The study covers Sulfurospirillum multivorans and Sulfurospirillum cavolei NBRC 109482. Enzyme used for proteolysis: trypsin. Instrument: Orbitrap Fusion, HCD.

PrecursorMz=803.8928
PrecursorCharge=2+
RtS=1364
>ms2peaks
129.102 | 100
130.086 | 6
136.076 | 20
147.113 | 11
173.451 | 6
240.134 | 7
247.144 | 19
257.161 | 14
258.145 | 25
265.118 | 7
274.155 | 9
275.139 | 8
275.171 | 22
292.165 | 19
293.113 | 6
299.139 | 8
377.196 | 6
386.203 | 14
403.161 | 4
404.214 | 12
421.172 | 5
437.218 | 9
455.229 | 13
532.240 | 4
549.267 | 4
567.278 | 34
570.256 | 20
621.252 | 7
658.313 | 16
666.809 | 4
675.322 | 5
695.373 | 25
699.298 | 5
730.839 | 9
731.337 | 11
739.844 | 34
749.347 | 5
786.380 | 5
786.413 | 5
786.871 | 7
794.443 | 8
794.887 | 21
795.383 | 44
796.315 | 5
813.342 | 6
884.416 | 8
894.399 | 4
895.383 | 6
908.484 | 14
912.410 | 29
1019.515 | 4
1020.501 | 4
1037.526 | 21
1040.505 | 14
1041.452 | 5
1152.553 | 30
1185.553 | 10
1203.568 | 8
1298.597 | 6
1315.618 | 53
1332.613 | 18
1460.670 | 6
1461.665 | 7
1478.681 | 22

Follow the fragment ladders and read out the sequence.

The precursor at m/z 803.8928, charge 2+, has a neutral mass of 1605.771 Da.

Beginning at water plus a proton (19.018), read the y ions from the C-terminus:
y1 147.113: +128.095 = K
y2 275.171: +128.058 = Q
y3 404.214: +129.043 = E
y4 567.278: +163.064 = Y
y5 695.373: +128.095 = K
y6 794.443: +99.070 = V
y7 908.484: +114.041 = N
y8 1037.526: +129.042 = E
y9 1152.553: +115.027 = D
y10 1315.618: +163.065 = Y
y11 1478.681: +163.063 = Y
MH+ minus the last y ion: 128.10 = K

b series (read from the N-terminus; start 1.007, a proton):
b2 292.165: +291.158 = a gap that may be K + Y (this step gives no order)
b3 455.229: +163.064 = Y
b4 570.256: +115.027 = D
b5 699.298: +129.042 = E
b6 813.342: +114.044 = N
b7 912.410: +99.068 = V
b8 1040.505: +128.095 = K
b9 1203.568: +163.063 = Y
b10 1332.613: +129.045 = E
b11 1460.670: +128.057 = Q
Taking water and the last b ion from MH+ leaves 128.10 = K

Peptide match KYYDENVKYEQK; calc. mass 1605.767 Da.

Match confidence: 99%
Labelled peaks: y1-18 = 129.102 | y1-17 = 130.086 | immonium Y = 136.076 | y1 = 147.113 | y2-18 = 257.161 | y2-17 = 258.145 | internal YE-28 = 265.118 | b2-18 = 274.155 | b2-17 = 275.139 | y2 = 275.171 | b2 = 292.165 | internal YE = 293.113 | y3-18 = 386.203 | internal YEQ-18 = 403.161 | y3 = 404.214 | internal YEQ = 421.172 | b3-18 = 437.218 | b3 = 455.229 | y4-18 = 549.267 | y4 = 567.278 | b4 = 570.256 | y10^2+ = 658.313 | b10^2+ = 666.809 | y5 = 695.373 | b5 = 699.298 | b11^2+ = 730.839 | y11-17^2+ = 731.337 | y11^2+ = 739.844 | y6 = 794.443 | precursor-18^2+ = 794.887 | precursor-17^2+ = 795.383 | b6-17 = 796.315 | b6 = 813.342 | a7 = 884.416 | b7-18 = 894.399 | b7-17 = 895.383 | y7 = 908.484 | b7 = 912.410 | y8-18 = 1019.515 | y8-17 = 1020.501 | y8 = 1037.526 | b8 = 1040.505 | y9 = 1152.553 | b9-18 = 1185.553 | b9 = 1203.568 | y10-17 = 1298.597 | y10 = 1315.618 | b10 = 1332.613 | b11 = 1460.670 | y11-17 = 1461.665 | y11 = 1478.681